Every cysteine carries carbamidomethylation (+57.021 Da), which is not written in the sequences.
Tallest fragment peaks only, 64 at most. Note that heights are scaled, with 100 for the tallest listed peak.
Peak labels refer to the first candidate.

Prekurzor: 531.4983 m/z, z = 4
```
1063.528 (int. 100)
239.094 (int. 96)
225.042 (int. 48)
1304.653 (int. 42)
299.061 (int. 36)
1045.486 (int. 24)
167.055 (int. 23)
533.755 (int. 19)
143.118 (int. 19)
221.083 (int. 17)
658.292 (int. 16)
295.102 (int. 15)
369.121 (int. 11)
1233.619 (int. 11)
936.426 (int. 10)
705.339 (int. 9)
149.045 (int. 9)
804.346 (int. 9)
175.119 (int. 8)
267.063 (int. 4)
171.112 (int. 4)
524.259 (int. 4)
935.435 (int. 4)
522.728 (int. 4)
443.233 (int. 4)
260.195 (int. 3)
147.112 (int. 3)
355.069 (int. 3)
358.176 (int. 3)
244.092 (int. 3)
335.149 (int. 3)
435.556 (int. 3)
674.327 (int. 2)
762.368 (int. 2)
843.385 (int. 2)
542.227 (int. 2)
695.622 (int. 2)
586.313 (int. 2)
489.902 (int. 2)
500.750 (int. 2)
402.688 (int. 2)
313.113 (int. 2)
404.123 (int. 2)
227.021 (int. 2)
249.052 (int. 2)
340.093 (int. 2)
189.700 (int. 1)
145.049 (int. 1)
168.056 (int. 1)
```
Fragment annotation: none
Proposed peptide: no reliable match

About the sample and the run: Species: Homo sapiens. Recorded for this sample: material: kidney glomeruli (laser-microdissected, FFPE biopsy); clinical group: primary focal segmental glomerulosclerosis. Proteins were proteolysed with trypsin. Instrument | Q Exactive.